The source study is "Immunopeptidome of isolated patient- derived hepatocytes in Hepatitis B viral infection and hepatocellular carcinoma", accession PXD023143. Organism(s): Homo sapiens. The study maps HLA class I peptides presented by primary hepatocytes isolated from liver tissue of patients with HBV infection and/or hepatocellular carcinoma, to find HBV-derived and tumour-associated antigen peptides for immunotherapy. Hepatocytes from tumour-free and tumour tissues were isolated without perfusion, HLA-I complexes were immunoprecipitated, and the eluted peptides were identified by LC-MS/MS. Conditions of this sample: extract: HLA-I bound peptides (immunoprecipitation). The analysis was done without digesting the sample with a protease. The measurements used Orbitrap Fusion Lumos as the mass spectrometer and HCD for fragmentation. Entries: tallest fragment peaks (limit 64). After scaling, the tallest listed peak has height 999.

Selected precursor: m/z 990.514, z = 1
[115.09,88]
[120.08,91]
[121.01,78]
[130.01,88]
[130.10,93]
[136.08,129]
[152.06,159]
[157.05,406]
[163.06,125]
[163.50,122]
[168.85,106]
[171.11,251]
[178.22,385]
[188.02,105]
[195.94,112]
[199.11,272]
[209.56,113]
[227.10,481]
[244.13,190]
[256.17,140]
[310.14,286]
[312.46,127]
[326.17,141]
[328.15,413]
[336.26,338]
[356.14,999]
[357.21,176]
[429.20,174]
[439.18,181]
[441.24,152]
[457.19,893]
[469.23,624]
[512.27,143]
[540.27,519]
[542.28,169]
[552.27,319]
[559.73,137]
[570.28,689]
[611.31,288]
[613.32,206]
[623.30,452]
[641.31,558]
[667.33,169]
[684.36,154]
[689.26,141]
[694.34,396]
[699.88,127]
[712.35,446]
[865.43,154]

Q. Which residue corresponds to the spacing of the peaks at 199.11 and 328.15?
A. The peaks are 129.04 apart, matching glutamate (E) with residue mass 129.04.

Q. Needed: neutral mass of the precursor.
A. Multiplying (m/z − 1.00728) by 1 gives a neutral mass of 989.507 Da.

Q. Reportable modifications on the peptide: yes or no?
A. No reportable modification.

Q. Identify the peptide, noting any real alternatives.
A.
  TPEELAALF - 99%

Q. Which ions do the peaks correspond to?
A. b2 at 199.11 | b3 at 328.15 | b4 at 457.19 | b5 at 570.28 | b6 at 641.31 | b7 at 712.35 | b4-H2O at 439.18 | b5-H2O at 552.27 | b6-H2O at 623.30 | b7-H2O at 694.34 | a2 at 171.11 | a4 at 429.20 | a5 at 542.28 | a6 at 613.32 | a7 at 684.36 | int LAA at 256.17 | int PEE at 356.14 | int PEEL at 469.23 | int PEELA at 540.27 | int PEELAA at 611.31 | imm. F at 120.08

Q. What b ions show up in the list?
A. b2, b3, b4, b5, b6 and b7.